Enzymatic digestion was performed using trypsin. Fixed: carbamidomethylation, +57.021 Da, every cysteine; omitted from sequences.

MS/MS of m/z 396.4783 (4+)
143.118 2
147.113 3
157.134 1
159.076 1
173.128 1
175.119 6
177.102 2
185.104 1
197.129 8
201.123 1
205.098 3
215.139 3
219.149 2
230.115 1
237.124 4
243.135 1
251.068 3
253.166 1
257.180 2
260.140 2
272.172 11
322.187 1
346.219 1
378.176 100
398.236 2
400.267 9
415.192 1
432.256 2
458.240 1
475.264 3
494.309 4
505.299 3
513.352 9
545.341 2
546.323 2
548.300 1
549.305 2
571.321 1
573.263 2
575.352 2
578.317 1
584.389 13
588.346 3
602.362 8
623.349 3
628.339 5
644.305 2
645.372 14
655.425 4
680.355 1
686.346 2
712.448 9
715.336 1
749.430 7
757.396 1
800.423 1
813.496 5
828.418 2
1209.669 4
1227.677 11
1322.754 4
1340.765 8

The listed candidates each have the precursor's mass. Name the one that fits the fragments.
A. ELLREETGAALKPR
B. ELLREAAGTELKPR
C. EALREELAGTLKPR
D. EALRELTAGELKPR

Choice A (ELLREETGAALKPR). Matched b and y fragment ions: 13 for A, 8 for B, 5 for C and 5 for D.

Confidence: 99%
Peak identities:
175.119	y1
215.139	a2
219.149	y6^3
230.115	TGA internal
243.135	b2
257.180	y4^2
272.172	y2
400.267	y3
415.192	REE internal
494.309	b4-H2O
513.352	y4
584.389	y5
623.349	b5-H2O
655.425	y6
712.448	y7
813.496	y8
1209.669	y11-H2O
1227.677	y11
1322.754	y12-H2O
1340.765	y12